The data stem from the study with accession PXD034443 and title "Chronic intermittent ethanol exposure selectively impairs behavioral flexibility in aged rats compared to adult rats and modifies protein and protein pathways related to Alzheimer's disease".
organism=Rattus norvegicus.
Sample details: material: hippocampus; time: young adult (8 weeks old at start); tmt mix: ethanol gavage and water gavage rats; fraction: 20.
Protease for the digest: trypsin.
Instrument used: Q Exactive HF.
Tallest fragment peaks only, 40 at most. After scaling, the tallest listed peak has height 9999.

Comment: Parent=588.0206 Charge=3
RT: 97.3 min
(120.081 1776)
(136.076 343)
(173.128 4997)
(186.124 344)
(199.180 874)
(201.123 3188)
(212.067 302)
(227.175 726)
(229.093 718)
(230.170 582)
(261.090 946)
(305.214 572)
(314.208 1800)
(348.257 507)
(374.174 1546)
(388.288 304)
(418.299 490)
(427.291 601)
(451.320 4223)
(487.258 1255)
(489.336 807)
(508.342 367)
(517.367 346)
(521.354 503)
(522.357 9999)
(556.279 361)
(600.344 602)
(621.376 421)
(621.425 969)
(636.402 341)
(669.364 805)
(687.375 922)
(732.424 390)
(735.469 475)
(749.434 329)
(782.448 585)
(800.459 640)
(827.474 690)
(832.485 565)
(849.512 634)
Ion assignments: {"173.13": "a2", "199.18": "int LI-CO", "201.12": "b2", "227.18": "int LI", "229.09": "int NN", "261.09": "int ME", "305.21": "cleaved tag", "314.21": "b3", "374.17": "int IME", "427.29": "b4", "451.32": "y1", "487.26": "int LIME", "522.36": "y2", "621.43": "y3", "669.36": "b6-H2O", "687.38": "b6", "735.47": "y4", "782.45": "b7-H2O", "800.46": "b7", "832.49": "y5-NH3", "849.51": "y5"}
ID: TVLIMELINNVAK(+304.21)
Confidence in the match: 99%
PTMs: a TMTpro tag on K13 | Explained intensity: 79%